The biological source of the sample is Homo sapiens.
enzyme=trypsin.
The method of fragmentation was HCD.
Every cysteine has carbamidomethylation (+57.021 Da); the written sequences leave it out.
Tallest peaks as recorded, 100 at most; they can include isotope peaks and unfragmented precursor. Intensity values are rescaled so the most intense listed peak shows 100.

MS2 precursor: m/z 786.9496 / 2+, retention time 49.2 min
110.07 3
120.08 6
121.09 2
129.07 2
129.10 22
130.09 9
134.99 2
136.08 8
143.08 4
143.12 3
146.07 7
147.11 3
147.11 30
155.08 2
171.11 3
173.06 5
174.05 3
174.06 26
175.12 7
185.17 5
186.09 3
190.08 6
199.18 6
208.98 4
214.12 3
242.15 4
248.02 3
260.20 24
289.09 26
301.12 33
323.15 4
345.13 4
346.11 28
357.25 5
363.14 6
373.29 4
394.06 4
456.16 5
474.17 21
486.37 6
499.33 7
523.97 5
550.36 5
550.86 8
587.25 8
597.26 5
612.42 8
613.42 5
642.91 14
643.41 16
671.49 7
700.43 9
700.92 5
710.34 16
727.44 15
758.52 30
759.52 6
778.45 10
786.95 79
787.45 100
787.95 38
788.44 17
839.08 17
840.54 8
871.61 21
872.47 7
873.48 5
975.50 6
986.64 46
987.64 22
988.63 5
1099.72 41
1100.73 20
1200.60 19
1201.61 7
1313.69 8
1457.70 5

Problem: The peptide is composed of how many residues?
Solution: 14 residues long.

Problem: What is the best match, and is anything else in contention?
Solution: [+43.0058]-MNGQLDLSGKLIIK
Chance of being right: 99%
Runners-up: nothing close

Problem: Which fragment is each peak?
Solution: 147.11 -> y1 +K | 260.20 -> y2 +I | 373.29 -> y3 +I | 486.37 -> y4 +L | 671.49 -> y6 +GK | 758.52 -> y7 +S | 871.61 -> y8 +L | 986.64 -> y9 +D | 1099.72 -> y10 +L | 550.36 -> y10++ | 642.91 -> y12++ +GQ | 474.17 -> b4 | 587.25 -> b5 +L | 1200.60 -> b11 | 1313.69 -> b12 +I | 129.10 -> y1-H2O | 130.09 -> y1-NH3 | 456.16 -> b4-H2O | 786.95 -> precursor++ | 186.09 -> int(GQ) | 242.15 -> int(QL) | 643.41 -> y12++ iso1 | 759.52 -> y7 iso1 | 787.45 -> precursor++ iso1 | 987.64 -> y9 iso1 | 1100.73 -> y10 iso1 | 1201.61 -> b11 iso1

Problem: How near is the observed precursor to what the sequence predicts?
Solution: The calculated m/z is 786.9425, so the error is +9.0 ppm.

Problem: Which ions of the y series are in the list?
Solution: y1, y2, y3, y4, y6, y7, y8, y9, y10 and y12.

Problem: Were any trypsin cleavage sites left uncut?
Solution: 1, after K10.

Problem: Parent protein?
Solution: Protein TFG (TFG, Q92734), residues 1 to 14.